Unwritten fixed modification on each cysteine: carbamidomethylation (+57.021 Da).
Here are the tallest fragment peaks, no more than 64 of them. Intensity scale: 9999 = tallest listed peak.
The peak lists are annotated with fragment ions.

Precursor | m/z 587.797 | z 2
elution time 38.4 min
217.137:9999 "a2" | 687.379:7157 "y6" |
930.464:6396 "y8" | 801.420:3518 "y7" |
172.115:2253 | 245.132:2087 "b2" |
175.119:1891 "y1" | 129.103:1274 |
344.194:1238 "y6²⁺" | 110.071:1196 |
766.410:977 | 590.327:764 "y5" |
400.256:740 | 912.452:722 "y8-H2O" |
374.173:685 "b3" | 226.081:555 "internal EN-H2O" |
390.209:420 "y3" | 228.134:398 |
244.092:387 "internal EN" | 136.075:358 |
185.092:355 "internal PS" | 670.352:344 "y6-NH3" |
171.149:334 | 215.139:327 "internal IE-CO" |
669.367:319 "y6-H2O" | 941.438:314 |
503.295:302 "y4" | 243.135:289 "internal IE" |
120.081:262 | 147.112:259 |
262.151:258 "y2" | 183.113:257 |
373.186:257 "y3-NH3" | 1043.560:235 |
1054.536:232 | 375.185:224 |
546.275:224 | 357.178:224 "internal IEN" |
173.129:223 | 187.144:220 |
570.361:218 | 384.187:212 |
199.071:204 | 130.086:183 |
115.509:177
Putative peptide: MIENPSIQSR (prob. 99%)
Elemental formula: C48H83N15O17S | Calculated monoisotopic mass: 1173.5812 Da | Explained intensity: 78% | Bonds covered: 8 of 9 | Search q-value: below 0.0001 | From protein: Cytochrome P450 7719 (CYP77A19, A0A3Q7GL69)

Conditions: Sample from Solanum lycopersicum. Sample details: strain: Micro-Tom; material: stamens from 10 mm floral buds. The peptides result from digestion with trypsin. Spectra were acquired on Q Exactive.